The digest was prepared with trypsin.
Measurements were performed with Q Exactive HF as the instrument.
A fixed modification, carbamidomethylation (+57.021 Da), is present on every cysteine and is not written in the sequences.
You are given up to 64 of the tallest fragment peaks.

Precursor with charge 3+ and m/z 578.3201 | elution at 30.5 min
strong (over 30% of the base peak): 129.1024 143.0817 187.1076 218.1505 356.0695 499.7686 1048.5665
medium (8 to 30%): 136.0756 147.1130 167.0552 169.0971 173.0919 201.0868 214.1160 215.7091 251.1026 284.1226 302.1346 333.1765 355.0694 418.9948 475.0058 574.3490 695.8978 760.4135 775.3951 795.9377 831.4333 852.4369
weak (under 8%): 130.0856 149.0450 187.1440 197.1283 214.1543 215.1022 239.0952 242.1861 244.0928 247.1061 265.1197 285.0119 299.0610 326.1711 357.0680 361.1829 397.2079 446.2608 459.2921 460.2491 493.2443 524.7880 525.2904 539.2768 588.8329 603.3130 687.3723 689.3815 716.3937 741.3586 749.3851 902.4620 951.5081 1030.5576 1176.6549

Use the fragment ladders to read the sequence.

Precursor: m/z 578.3201; charge: 3+; neutral mass: 1731.938 Da.

Take water plus a proton (19.018) as the start and read the y series from the C-terminus:
y1 147.1130: +128.0952 = K
y2 218.1505: +71.0375 = A
y3 333.1765: +115.0260 = D
y4 446.2608: +113.0843 = L/I
y5 574.3490: +128.0882 = K
y6 689.3815: +115.0325 = D
y7 852.4369: +163.0554 = Y
y8 951.5081: +99.0712 = V
y9 1048.5665: +97.0584 = P
y10 1176.6549: +128.0884 = K
Gap between the last y ion and the whole peptide (MH+): 556.29 = a stretch that the mass alone does not identify

b series (read from the N-terminus; start 1.007, a proton):
b2 143.0817: +142.0744 = a gap consistent with A + A
b3 214.1160: +71.0343 = A

The complement of y 1176.6549 lies 343.18 from b 214.1160: a stretch that the mass alone does not identify

Combined: [142.0744 Da]A[343.18 Da]KPVYDKLDAK. These steps give only the mass of each gap. L stands for leucine or isoleucine, which have the same mass.

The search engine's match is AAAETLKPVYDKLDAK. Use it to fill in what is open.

AA weighs 142.074, for the gap of 142.0744.
ETL weighs 343.174, for the gap of 343.18.
The peptide's calculated mass is 1731.941 Da.

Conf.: 99%
Peak identities: 147.1130 [y1], 218.1505 [y2], 333.1765 [y3], 446.2608 [y4], 574.3490 [y5], 689.3815 [y6], 852.4369 [y7], 951.5081 [y8], 1048.5665 [y9], 524.7880 [y9++], 1176.6549 [y10], 588.8329 [y10++], 695.8978 [y12++], 760.4135 [y13++], 795.9377 [y14++], 143.0817 [b2], 214.1160 [b3], 129.1024 [y1-H2O], 130.0856 [y1-NH3], 1030.5576 [y9-H2O], 539.2768 [b6-H2O], 173.0919 [int. AE-CO], 197.1283 [int. PV], 201.0868 [int. AE], 242.1861 [int. LK], 284.1226 [int. AET-H2O], 302.1346 [int. AET], 603.3130 [int. PVYDK], 716.3937 [int. PVYDKL], 136.0756 [imm(Y)], 525.2904 [y9++ isotope]